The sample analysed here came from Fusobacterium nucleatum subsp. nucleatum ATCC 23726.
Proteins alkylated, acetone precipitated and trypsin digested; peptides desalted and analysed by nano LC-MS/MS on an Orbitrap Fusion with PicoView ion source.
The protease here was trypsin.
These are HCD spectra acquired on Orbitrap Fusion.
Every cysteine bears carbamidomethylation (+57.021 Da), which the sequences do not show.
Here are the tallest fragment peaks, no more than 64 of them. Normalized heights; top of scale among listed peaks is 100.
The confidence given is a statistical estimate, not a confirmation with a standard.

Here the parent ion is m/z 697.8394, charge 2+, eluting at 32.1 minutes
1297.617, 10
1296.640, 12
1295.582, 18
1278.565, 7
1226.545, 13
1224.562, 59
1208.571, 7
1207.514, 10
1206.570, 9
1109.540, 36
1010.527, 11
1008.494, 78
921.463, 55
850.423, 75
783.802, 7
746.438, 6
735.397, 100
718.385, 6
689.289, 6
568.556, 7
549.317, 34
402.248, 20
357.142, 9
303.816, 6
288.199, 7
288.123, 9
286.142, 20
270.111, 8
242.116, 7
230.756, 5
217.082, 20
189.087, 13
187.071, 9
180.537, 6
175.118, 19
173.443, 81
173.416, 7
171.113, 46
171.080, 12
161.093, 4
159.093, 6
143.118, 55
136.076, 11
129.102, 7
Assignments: 143.118 [a2], 159.093 [immonium W], 161.093 [internal TS-CO], 171.113 [b2], 175.118 [y1], 187.071 [internal AD], 189.087 [internal TS], 217.082 [internal DT], 270.111 [internal ADT-H2O], 286.142 [b3], 288.123 [internal ADT], 288.199 [y2], 402.248 [y3], 549.317 [y4], 735.397 [y5], 850.423 [y6], 921.463 [y7], 1008.494 [y8], 1109.540 [y9], 1206.570 [y10-H2O], 1224.562 [y10], 1278.565 [y11-NH3]
Proposed peptides: {"VADTSADWFNIR": 0.99}
Precursor error: +1.2 ppm; Explained intensity: 72%; Cleavages seen: 10 of 11; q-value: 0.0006; From protein: Autotransporter domain-containing protein (HMPREF0397_1440, D5RE05); Residues the ladder does not order: V1-A2